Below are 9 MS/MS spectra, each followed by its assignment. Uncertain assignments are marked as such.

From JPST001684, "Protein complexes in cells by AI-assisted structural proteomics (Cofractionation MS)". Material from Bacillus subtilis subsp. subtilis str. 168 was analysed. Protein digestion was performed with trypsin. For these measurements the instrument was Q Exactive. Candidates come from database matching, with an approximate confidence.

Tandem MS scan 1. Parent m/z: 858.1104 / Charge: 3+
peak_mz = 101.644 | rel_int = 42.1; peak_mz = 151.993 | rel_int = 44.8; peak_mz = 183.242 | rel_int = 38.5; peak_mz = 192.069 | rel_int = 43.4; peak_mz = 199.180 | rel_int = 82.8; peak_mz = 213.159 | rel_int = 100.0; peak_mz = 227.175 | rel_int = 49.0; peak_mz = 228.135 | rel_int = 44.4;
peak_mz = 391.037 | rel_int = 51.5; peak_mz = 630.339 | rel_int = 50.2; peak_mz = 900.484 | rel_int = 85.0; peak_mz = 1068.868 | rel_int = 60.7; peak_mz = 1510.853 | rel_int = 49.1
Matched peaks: 630.34 y(6); 900.48 y(9); 213.16 b(2)
Best candidate: VIVGEM[+15.9949]TDDSLNIIGVGNVPSEGLK - toss-up

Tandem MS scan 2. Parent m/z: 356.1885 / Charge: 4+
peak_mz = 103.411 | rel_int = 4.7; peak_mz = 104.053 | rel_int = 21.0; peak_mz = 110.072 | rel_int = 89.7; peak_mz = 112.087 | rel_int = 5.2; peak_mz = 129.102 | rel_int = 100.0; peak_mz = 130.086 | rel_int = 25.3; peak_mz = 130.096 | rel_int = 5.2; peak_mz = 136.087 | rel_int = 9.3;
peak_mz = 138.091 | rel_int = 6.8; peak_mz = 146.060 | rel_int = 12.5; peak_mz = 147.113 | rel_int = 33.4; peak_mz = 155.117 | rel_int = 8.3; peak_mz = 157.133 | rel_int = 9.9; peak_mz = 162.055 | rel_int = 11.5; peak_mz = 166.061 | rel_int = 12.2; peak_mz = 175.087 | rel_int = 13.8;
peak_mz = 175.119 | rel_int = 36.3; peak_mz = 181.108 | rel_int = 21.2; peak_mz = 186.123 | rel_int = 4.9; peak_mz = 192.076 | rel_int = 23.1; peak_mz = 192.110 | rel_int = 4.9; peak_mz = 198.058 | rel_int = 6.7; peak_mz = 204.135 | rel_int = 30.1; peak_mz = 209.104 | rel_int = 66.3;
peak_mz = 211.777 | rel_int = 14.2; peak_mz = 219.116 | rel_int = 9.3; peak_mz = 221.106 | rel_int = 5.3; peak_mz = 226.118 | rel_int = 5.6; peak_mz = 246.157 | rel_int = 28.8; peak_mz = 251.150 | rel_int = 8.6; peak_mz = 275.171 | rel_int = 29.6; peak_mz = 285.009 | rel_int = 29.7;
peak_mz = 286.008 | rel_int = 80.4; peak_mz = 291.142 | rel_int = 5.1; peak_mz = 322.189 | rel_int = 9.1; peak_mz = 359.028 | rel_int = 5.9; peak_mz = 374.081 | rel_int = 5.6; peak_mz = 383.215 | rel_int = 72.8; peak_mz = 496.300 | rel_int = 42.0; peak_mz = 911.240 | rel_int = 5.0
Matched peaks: 175.12 y(1); 246.16 y(2); 383.22 y(3); 192.11 y(3)²⁺; 496.30 y(4); 322.19 b(3); 157.13 a(2); 104.05 imm. M; 110.07 imm. H; 112.09 imm. R-NH3
Best candidate: LAHM[+15.9949]VDDKLHAR - very likely

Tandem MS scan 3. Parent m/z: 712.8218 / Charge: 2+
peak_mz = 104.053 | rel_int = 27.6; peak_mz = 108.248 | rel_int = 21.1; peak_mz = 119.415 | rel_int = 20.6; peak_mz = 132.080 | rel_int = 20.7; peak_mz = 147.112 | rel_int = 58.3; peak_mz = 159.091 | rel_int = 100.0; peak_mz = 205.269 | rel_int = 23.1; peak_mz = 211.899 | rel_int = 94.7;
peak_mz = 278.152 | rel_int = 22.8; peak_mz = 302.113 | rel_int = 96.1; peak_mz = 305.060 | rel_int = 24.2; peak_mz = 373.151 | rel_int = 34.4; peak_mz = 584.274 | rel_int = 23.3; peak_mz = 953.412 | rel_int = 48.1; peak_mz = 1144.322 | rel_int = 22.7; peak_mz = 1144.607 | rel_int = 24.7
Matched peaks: 147.11 y(1); 278.15 y(2); 953.41 y(8); 302.11 b(2); 373.15 b(3); 104.05 imm. M; 159.09 imm. W
Best candidate: WDAVDKDESTMK - very likely

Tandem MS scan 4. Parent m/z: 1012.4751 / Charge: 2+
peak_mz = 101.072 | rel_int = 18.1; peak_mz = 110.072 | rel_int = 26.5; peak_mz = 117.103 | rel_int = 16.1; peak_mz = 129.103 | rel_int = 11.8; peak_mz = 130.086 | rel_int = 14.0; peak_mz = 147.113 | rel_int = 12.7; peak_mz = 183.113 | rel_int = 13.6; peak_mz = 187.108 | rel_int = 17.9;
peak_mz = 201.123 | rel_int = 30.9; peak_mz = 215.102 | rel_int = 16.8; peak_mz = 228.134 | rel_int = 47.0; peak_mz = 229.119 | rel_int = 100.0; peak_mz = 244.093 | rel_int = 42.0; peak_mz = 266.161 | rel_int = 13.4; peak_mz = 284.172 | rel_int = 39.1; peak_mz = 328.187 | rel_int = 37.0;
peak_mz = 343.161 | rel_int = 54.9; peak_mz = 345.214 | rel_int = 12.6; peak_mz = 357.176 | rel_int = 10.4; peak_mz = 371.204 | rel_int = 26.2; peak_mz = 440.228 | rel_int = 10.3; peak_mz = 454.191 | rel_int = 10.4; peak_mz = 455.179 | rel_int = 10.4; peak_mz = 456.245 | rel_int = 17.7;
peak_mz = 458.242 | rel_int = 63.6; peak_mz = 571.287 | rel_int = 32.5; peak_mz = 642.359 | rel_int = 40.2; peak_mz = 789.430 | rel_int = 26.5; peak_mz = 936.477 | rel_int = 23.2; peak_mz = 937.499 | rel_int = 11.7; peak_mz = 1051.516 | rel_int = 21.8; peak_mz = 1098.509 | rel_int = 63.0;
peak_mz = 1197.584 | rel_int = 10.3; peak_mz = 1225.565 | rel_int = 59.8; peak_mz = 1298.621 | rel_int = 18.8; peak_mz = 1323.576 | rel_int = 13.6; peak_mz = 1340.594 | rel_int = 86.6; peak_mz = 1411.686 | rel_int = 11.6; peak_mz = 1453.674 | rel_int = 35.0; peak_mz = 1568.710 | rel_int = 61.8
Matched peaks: 147.11 y(1); 284.17 y(2); 371.20 y(3); 458.24 y(4); 642.36 y(6); 789.43 y(7); 1051.52 y(9); 1225.57 y(10); 1340.59 y(11); 1453.67 y(12); 1568.71 y(13); 229.12 b(2); 328.19 b(3); 456.25 b(4); 129.10 y(1)-H2O; 130.09 y(1)-NH3; 266.16 y(2)-H2O; 440.23 y(4)-H2O; 1323.58 y(11)-NH3; 201.12 a(2); 187.11 int(DV-CO); 215.10 int(DV); 228.13 int(VQ); 244.09 int(QD); 343.16 int(DVQ); 357.18 int(QDL); 101.07 imm. Q; 110.07 imm. H
Best candidate: IDVQDLDC[+71.0371]DFFALSSHK - very likely

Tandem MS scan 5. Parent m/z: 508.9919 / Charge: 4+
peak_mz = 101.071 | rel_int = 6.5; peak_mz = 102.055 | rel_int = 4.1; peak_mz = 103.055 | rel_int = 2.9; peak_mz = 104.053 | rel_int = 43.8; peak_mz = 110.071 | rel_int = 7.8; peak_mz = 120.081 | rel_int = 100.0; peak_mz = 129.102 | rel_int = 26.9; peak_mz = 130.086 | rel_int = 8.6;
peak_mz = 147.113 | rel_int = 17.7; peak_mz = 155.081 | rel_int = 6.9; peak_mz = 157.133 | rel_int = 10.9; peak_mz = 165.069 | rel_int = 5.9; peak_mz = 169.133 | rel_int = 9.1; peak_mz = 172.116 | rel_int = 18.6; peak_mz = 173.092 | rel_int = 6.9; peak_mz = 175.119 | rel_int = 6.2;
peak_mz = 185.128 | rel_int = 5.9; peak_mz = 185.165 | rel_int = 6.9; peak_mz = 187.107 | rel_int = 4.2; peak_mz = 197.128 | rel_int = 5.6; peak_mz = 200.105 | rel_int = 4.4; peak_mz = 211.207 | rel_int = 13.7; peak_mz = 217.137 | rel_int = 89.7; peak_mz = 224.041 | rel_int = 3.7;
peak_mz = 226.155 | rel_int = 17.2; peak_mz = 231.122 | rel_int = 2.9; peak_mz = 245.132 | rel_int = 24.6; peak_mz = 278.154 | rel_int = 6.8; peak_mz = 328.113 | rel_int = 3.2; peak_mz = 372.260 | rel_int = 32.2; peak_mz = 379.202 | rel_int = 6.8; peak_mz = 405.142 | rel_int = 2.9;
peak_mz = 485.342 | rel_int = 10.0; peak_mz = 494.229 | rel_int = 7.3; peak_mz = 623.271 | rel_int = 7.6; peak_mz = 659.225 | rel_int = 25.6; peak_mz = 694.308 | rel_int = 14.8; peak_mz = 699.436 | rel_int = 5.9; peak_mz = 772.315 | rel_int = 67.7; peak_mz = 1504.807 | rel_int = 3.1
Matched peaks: 147.11 y(1); 278.15 y(2); 379.20 y(3); 494.23 y(4); 623.27 y(5); 694.31 y(6); 200.11 b(2); 129.10 y(1)-H2O; 130.09 y(1)-NH3; 101.07 a(1); 102.06 imm. E; 104.05 imm. M; 110.07 imm. H; 120.08 imm. F
Best candidate: QADEGKHPVVFMAEDTMK - very likely

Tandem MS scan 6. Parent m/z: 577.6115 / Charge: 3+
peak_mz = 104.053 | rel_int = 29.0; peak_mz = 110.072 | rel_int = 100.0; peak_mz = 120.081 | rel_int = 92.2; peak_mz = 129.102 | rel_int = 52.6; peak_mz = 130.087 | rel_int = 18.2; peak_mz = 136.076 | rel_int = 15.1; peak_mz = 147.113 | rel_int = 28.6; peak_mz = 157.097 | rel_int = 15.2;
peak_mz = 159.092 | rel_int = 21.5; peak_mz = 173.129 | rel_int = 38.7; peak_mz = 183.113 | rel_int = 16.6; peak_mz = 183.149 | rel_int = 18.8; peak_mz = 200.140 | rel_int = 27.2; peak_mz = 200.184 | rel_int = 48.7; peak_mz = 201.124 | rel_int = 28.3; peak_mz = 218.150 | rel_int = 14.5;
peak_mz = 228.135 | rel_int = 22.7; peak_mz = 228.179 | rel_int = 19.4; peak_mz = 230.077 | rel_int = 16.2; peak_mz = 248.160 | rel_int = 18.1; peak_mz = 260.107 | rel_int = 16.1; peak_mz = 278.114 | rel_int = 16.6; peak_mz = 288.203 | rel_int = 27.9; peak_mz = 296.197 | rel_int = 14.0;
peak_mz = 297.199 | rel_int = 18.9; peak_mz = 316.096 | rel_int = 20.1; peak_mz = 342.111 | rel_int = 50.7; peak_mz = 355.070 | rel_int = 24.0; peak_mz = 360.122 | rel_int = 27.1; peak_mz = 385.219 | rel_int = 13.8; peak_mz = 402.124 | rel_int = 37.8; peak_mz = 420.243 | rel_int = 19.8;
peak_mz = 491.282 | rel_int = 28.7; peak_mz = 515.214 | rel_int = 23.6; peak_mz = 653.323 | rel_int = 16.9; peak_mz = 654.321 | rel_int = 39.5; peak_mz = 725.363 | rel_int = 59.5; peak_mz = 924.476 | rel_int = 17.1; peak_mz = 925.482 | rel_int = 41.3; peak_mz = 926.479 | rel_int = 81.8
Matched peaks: 147.11 y(1); 248.16 y(2); 385.22 y(3); 360.12 b(3); 129.10 y(1)-H2O; 130.09 y(1)-NH3; 342.11 b(3)-H2O; 104.05 imm. M; 110.07 imm. H; 120.08 imm. F
Best candidate: [-17.0265]-QTM[+15.9949]FAEFEHLIHTK - very likely

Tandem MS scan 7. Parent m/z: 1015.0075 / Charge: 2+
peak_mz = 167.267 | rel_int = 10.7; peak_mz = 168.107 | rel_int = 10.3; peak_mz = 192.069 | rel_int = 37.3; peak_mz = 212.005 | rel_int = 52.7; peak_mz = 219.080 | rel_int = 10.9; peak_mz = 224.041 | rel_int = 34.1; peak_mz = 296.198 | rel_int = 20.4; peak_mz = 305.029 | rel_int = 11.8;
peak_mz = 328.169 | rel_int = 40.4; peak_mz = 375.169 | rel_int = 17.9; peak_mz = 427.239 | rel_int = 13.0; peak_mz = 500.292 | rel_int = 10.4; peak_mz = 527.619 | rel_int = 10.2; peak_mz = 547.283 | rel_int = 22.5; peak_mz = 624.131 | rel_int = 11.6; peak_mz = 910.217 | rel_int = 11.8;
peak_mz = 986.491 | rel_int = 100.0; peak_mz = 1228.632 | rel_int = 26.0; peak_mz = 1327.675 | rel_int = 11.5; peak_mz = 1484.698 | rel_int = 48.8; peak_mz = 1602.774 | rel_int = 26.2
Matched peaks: 547.28 y(5); 986.49 y(10); 1228.63 y(12); 1327.68 y(13); 1602.77 y(15); 328.17 b(3); 427.24 b(4); 1484.70 y(14)-NH3; 296.20 int(PVV); 375.17 int(VTC[+71.0371])
Best candidate: MPVVTC[+71.0371]VEIPGGIDGESVR - very likely

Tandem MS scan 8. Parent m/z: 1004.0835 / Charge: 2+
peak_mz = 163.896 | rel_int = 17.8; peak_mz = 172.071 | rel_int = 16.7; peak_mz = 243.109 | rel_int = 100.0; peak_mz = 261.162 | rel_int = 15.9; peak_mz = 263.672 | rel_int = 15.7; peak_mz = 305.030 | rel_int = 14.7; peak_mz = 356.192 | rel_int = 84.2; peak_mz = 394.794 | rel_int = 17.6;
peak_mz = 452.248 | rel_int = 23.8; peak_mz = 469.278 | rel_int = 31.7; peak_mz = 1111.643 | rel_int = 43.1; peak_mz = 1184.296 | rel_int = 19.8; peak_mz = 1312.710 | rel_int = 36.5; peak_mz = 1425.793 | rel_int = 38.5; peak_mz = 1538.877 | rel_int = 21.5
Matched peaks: 1111.64 y(10); 1312.71 y(12); 1425.79 y(13); 1538.88 y(14); 172.07 b(2); 243.11 b(3); 356.19 b(4); 469.28 b(5); 452.25 b(5)-NH3
Best candidate: NGAIILLNSPALELLNVSR - very likely

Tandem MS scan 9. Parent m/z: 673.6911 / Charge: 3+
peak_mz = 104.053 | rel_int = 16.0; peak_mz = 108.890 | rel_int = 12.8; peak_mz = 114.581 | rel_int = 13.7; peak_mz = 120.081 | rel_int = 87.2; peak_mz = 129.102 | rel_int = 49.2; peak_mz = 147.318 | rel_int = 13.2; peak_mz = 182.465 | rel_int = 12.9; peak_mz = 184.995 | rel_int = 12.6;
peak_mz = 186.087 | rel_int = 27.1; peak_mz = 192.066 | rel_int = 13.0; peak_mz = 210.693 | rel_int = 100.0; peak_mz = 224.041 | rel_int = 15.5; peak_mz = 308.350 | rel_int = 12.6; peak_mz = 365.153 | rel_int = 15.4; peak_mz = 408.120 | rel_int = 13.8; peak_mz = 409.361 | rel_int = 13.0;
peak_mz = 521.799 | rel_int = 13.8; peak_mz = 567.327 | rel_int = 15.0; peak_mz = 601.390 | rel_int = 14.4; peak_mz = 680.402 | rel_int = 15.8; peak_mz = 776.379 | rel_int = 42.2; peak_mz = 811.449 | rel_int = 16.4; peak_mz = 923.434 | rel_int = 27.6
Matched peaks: 776.38 y(7); 923.43 y(8); 567.33 b(5); 680.40 b(6); 811.45 b(7); 129.10 y(1)-H2O; 104.05 imm. M; 120.08 imm. F
Best candidate: KQPNVIMLTAFGQEDVTK - very likely